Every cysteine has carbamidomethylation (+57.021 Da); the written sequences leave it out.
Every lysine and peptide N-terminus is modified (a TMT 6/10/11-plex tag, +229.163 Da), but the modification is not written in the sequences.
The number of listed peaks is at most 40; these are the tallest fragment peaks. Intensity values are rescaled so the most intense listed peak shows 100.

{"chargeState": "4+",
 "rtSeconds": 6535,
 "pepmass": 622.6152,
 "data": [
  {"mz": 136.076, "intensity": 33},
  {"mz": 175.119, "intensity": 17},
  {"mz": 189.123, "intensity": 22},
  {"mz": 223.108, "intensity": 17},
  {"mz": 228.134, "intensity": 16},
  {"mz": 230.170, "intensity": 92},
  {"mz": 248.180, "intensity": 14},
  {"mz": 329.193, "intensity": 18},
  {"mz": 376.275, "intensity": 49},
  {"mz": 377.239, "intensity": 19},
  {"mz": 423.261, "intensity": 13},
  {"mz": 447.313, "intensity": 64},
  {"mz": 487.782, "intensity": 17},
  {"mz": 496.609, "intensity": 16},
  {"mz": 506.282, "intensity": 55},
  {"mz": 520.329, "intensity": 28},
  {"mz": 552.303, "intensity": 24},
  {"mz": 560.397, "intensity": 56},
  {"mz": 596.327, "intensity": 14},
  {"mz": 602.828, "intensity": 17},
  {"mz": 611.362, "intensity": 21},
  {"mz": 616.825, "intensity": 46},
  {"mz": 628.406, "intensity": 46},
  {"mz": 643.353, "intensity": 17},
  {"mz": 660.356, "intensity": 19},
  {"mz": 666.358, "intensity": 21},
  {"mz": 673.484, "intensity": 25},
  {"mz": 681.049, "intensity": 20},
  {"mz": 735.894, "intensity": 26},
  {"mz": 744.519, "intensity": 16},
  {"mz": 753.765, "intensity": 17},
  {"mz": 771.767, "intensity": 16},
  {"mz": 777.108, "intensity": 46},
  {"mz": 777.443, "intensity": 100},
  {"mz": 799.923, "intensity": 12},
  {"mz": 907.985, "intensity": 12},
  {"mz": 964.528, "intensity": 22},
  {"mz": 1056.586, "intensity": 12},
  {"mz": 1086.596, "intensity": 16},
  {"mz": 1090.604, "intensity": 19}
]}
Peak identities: 230.170: tag ion | 376.275: y1 | 423.261: b3^2 | 447.313: y2 | 487.782: b4^2 | 496.609: b8^3 | 552.303: b5^2 | 560.397: y3 | 616.825: b6^2 | 628.406: y9^2 | 643.353: b12^3 | 666.358: b7^2 | 673.484: y4 | 681.049: b13^3 | 735.894: b8-NH3^2 | 744.519: y5 | 799.923: b9-NH3^2 | 907.985: b11^2 | 964.528: b12^2 | 1056.586: b14^2
Best candidate: EKEEEEVRQQALLAK [0.99]
Formula: C100[13C]12H190N25[15N]3O34 | Monoisotopic mass: 2486.4313 Da | Matched intensity: 54% | Cleavages seen: 11 of 14 | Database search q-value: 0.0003 | Protein: DnaJ homolog subfamily C member 2 (DNAJC2, Q99543) | Position in protein: 325-339 | Residues the ladder does not order: E1-E3

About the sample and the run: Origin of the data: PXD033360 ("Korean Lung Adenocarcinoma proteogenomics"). Biological source: Homo sapiens. Sample conditions: material: lung tissue; clinical group: never-smoker lung adenocarcinoma without EGFR or ALK alteration; extract: tryptic peptides, high-pH reversed-phase fraction, global proteome; fraction: 6. Protease: trypsin. For these measurements the instrument was Q Exactive and fragmentation was done by HCD.